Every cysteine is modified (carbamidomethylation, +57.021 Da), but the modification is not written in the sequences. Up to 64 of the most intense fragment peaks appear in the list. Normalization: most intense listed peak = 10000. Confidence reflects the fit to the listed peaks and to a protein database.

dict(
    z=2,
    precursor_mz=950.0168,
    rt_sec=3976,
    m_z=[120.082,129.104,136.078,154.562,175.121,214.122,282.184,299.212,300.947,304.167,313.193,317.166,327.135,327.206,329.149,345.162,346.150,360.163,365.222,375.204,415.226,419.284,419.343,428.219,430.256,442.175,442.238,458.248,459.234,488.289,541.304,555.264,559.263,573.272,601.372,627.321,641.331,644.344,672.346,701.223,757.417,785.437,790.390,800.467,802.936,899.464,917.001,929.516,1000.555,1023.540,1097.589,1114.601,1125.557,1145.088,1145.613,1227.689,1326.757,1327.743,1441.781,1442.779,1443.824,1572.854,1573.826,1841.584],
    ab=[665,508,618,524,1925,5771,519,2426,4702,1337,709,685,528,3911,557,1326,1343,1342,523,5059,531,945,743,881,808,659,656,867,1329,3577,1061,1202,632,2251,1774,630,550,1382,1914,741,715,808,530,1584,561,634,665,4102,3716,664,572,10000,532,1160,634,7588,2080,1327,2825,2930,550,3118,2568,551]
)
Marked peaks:
| m/z | ion |
|---|---|
| 175.121 | y1 |
| 214.122 | b3 |
| 299.212 | a4 |
| 304.167 | y2 |
| 313.193 | int(QAI) |
| 327.206 | b4 |
| 329.149 | int(AEQ) |
| 346.150 | int(MDV) |
| 360.163 | int(IMD) |
| 375.204 | y3 |
| 428.219 | int(INAE) |
| 430.256 | a5 |
| 442.238 | int(DVIN) |
| 458.248 | b5 |
| 459.234 | int(VIMD) |
| 488.289 | y4 |
| 555.264 | b6-H2O |
| 573.272 | b6 |
| 601.372 | y5 |
| 672.346 | b7 |
| 785.437 | b8 |
| 800.467 | y7 |
| 899.464 | b9 |
| 929.516 | y8 |
| 1000.555 | y9 |
| 1114.601 | y10 |
| 1227.689 | y11 |
| 1326.757 | y12 |
| 1441.781 | y13 |
| 1442.779 | y13 isotope |
Peptide matches:
#1 GGVIMDVINAEQAIIAER, high, 99%
Modified residues: none | Elemental formula: C81H139N23O27S | Theoretical neutral mass: 1897.9931 Da | Intensity explained: 70% | Cleavages seen: 14 of 17 | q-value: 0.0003 | Protein match: Pyridoxal 5'-phosphate synthase subunit PdxS (pdxS, A0A1D2KR74) | Species: Brochothrix thermosphacta | Precursor neutral mass: 1898.019 Da

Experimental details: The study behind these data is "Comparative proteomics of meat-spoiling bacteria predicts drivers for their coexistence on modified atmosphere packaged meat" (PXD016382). The proteins were cleaved with trypsin. Recorded with HCD fragmentation (instrument: Q Exactive HF-X).